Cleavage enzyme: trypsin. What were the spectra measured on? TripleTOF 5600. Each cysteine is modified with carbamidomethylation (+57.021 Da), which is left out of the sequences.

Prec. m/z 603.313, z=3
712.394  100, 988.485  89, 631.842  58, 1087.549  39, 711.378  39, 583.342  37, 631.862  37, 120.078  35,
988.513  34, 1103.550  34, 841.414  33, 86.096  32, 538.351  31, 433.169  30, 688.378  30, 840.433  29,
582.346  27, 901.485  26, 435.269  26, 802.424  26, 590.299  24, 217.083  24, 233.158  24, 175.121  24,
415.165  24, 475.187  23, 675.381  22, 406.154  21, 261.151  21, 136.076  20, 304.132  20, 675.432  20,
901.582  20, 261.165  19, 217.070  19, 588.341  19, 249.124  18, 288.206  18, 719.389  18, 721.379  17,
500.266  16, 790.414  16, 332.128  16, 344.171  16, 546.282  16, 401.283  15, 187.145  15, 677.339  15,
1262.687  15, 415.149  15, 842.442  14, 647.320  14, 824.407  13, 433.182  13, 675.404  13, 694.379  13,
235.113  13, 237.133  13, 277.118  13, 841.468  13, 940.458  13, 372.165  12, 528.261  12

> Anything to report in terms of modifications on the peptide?
The answer is yes: cyclisation to pyroglutamate on the N-terminus.

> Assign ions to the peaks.
m/z 175.121: y1+ +R
m/z 288.206: y2+ +L
m/z 401.283: y3+ +L
m/z 538.351: y4+ +H
m/z 675.404: y5+ +H
m/z 901.582: y7+ +LL
m/z 588.341: y9++ +CN
m/z 1262.687: y10+ +S
m/z 631.842: y10++
m/z 688.378: y11++ +L
m/z 332.128: b3+ +(pyro)-QGY
m/z 433.169: b4+ +T
m/z 261.165: y4-NH3++
m/z 840.433: y14-NH3++
m/z 415.165: b4-H2O+
m/z 304.132: a3+
m/z 86.096: L/I immonium
m/z 136.076: Y immonium

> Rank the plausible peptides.
- (pyro)-QGYTLSCNLLHHLLR (confidence 0.99)